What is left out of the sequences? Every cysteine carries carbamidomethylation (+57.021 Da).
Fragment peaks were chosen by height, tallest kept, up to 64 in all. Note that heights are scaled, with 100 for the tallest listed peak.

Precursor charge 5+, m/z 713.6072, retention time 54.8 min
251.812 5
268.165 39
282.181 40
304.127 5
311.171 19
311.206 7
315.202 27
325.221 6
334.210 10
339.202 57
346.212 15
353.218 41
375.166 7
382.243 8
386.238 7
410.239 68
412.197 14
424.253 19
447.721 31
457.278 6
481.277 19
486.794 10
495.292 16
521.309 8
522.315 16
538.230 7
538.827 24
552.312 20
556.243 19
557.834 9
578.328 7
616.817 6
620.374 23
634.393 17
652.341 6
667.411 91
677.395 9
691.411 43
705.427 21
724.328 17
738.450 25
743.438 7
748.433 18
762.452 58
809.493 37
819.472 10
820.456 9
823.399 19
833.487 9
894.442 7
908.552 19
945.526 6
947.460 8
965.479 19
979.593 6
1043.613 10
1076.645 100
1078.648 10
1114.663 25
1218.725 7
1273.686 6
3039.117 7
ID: YAYSAPAVAAPAVAAPLAAPLAAPAVAAPAVAAPLAAPAK
How sure: 90%
Formula: C168H267N41O44; Calculated monoisotopic mass: 3562.9916 Da; Mass error: +2.3 ppm; Bond coverage: 16 of 39; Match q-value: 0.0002; From protein: Neuropeptide (NEZAVI_LOCUS7447, A0A9P0MP22); Taxon: Nezara viridula; Order taken from the database: Y1-A5, P6-A7, P11-A23, P24-V26, P34-L35, P38-K40
Marked peaks:
251.812 5 ?
268.165 39 int. PAV
282.181 40 int. APL
304.127 5 ?
311.171 19 int. AAPA
311.206 7 ?
315.202 27 y3
325.221 6 ?
334.210 10 y7^2
339.202 57 int. APAV
346.212 15 ?
353.218 41 int. AAPL
375.166 7 ?
382.243 8 ?
386.238 7 y4
410.239 68 int. PAVAA
412.197 14 ?
424.253 19 ?
447.721 31 ?
457.278 6 y5
481.277 19 ?
486.794 10 ?
495.292 16 ?
521.309 8 int. PLAAPA
522.315 16 ?
538.230 7 b5-H2O
538.827 24 y12^2
552.312 20 ?
556.243 19 b5
557.834 9 ?
578.328 7 ?
616.817 6 ?
620.374 23 ?
634.393 17 ?
652.341 6 ?
667.411 91 y7
677.395 9 ?
691.411 43 ?
705.427 21 ?
724.328 17 b7
738.450 25 y8
743.438 7 y17^2
748.433 18 ?
762.452 58 ?
809.493 37 y9
819.472 10 ?
820.456 9 ?
823.399 19 b8
833.487 9 ?
894.442 7 b9
908.552 19 y10
945.526 6 ?
947.460 8 b10-H2O
965.479 19 b10
979.593 6 y11
1043.613 10 ?
1076.645 100 y12
1078.648 10 ?
1114.663 25 ?
1218.725 7 y14
1273.686 6 ?
3039.117 7 ?

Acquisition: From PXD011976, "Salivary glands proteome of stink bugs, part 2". organism=Nezara viridula. The sample: material: salivary glands; sex and stage: mature female; extract: soluble protein extract, trypsin digest. Protease used: trypsin. Mass spectrometer: Q Exactive Plus.